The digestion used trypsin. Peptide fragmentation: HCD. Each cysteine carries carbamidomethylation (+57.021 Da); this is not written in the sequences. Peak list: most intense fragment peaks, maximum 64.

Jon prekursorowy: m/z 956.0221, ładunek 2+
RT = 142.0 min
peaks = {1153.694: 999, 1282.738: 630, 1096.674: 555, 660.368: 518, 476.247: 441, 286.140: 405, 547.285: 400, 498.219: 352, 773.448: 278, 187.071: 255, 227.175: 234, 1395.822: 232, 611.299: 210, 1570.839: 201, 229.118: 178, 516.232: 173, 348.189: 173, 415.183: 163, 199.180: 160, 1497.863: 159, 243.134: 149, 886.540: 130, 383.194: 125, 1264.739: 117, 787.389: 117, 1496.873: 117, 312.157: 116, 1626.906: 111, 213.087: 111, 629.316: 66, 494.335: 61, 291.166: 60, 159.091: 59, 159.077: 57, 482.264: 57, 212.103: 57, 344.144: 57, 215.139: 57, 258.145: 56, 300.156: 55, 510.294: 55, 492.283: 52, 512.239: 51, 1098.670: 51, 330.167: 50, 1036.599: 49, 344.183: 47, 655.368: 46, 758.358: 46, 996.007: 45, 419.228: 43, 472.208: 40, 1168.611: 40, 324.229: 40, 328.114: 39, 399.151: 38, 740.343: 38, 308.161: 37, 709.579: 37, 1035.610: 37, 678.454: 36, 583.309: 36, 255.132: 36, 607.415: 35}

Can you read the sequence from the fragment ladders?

With m/z 956.0221 and charge 2+, the precursor has a neutral mass of 1910.030 Da.

y series from the C-terminal end, starting value H2O + H+ (19.018):
y? 291.166: +272.148 = a gap (residues unknown)
y? 348.189: +57.023 = G
y? 419.228: +71.039 = A
y? 476.247: +57.019 = G
y? 547.285: +71.038 = A
y? 660.368: +113.083 = L/I
y? 773.448: +113.080 = L/I
y? 886.540: +113.092 = L/I
y? 1096.674: +210.134 = a gap, perhaps L/I + P
y? 1153.694: +57.020 = G
y? 1282.738: +129.044 = E
y? 1395.822: +113.084 = L/I
y? 1496.873: +101.051 = T
From the last y ion up to MH+: 414.16 = a gap (residues unknown)

b series, N-terminal residue first, counted from a proton (1.007):
b? 187.071: +186.064 = a gap, perhaps W, or A + D, or E + G
b? 286.140: +99.069 = V
b? 415.183: +129.043 = E
b? 516.232: +101.049 = T
b? 629.316: +113.084 = L/I
b? 758.358: +129.042 = E

Reading, N- to C-terminus: [186.064]VETLEG[210.134]LLLAGAG[272.148] (unresolved stretches are given as masses). I and L are not distinguished.

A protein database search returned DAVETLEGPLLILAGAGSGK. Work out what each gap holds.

- DA: calculated 186.064, observed 186.064
- PL: calculated 210.137, observed 210.134
- SGK: calculated 272.148, observed 272.148
Peptide mass: 1910.036 Da (calculated).

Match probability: 99%
Peak assignments: 159.077 a2 | 187.071 b2 | 199.180 LL-CO internal | 215.139 TL internal | 227.175 LL internal | 229.118 VE internal | 243.134 LE internal | 258.145 a3 | 286.140 b3 | 291.166 y3 | 300.156 AVE internal | 312.157 VET-H2O internal | 324.229 PLL internal | 330.167 VET internal | 344.183 ETL internal | 348.189 y4 | 415.183 b4 | 419.228 y5 | 476.247 y6 | 498.219 b5-H2O | 516.232 b5 | 547.285 y7 | 611.299 b6-H2O | 629.316 b6 | 660.368 y8 | 740.343 b7-H2O | 758.358 b7 | 773.448 y9 | 886.540 y10 | 1096.674 y12 | 1153.694 y13 | 1264.739 y14-H2O | 1282.738 y14 | 1395.822 y15 | 1496.873 y16